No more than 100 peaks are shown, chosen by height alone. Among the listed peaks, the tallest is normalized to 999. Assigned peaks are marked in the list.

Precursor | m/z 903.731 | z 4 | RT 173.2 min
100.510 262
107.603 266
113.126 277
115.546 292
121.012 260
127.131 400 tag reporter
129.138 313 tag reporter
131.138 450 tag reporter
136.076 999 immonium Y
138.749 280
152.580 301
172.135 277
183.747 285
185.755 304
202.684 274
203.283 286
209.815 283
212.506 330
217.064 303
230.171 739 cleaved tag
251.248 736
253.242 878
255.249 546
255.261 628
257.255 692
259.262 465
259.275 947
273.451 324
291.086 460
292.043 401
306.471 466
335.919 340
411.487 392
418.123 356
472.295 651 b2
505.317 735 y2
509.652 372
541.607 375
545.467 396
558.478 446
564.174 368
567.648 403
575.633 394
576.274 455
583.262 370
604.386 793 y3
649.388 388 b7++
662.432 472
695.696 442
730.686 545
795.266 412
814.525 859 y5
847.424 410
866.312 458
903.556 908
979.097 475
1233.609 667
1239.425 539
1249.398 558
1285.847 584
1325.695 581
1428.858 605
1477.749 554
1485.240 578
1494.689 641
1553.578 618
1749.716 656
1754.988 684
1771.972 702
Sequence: (tmt)-EILPK(tmt)EEWTNYDEDVDYLSPIVEK(tmt) (prob. 60%)
Observed mass: 3610.895 Da

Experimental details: This one is from Mytilus galloprovincialis. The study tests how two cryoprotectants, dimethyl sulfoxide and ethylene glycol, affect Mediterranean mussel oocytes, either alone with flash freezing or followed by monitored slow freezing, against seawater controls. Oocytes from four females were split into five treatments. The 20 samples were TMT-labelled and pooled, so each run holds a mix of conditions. The protease used was trypsin. MS instrument: LTQ Orbitrap Elite.